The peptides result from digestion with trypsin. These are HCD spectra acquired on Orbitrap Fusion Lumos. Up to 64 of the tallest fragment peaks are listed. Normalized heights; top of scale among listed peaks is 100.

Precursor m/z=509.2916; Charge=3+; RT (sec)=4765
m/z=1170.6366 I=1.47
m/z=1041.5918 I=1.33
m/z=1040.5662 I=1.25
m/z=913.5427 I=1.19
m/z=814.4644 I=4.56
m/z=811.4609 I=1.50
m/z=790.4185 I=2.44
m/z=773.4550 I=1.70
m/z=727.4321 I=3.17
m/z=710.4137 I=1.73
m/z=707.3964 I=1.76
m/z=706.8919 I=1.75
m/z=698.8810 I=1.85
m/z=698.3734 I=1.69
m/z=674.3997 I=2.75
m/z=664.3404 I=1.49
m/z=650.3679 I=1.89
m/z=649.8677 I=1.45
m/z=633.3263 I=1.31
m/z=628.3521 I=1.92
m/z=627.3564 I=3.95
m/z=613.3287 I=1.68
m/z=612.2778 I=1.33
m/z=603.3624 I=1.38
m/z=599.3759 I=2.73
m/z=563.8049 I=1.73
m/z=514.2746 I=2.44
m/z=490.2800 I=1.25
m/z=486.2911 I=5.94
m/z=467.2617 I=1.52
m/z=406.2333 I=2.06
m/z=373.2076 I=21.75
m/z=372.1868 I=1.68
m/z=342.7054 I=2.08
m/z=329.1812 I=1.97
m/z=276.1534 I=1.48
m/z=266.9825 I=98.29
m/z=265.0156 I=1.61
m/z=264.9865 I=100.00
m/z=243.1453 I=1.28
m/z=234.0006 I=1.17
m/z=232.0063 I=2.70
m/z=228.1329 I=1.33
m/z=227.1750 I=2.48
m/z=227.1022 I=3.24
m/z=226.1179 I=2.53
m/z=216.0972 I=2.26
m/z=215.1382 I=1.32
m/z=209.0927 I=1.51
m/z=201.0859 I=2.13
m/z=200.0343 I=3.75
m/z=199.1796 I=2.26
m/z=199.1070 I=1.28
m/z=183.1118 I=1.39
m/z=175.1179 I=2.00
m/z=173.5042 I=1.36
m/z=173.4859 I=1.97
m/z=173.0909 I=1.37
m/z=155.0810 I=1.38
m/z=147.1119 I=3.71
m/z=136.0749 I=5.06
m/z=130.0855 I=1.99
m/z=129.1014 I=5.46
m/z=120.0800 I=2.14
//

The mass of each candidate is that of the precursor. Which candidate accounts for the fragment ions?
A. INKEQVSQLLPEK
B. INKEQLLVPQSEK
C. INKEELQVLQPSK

The peptide is INKEQVSQLLPEK (A). Ion types: b and y; matched: 15 for A, 9 for B and 6 for C.

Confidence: high, 99%
Peak labels:
373.21  y3
486.29  y4
129.10  y1-H2O
814.46  y7
147.11  y1
727.43  y6
599.38  y5
130.09  y1-NH3
650.37  y11^2 isotope
698.88  y12-NH3^2 isotope
707.40  y12^2 isotope
706.89  y12^2
710.41  y6-NH3
698.37  y12-NH3^2
613.33  b5
467.26  b4-H2O
276.15  y2
1170.64  y10
649.87  y11^2
228.13  b2
1041.59  y9
1040.57  b9
913.54  y8